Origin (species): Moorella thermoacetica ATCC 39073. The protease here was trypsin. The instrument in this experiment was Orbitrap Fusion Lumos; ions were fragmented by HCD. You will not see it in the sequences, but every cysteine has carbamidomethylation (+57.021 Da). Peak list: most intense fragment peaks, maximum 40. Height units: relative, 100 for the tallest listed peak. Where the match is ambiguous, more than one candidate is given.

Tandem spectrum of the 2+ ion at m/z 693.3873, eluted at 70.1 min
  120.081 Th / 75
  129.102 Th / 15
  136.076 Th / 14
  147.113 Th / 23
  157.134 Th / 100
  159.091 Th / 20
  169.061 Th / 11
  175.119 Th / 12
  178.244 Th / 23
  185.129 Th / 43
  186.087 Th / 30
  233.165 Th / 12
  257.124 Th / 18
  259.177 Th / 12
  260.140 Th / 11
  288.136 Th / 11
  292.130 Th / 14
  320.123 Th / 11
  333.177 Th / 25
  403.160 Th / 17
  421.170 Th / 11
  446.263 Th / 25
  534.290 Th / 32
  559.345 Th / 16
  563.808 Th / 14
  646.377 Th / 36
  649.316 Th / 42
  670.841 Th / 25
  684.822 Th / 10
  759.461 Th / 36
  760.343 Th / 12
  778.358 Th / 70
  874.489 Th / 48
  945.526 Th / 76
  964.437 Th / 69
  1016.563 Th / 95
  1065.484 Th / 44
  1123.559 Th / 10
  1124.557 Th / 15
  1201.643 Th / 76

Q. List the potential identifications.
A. AIGQAADLSLLGEK (very strong)

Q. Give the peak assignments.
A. 157.134 is a2, 1016.563 is y10, 945.526 is y9, 1201.643 is y12, 874.489 is y8, 185.129 is b2, 759.461 is y7, 646.377 is y6, 186.087 is GQ internal, 446.263 is y4, 333.177 is y3, 147.113 is y1, 257.124 is GQA internal, 559.345 is y5, 129.102 is y1-18, 563.808 is y11-18^2

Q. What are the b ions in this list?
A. b2.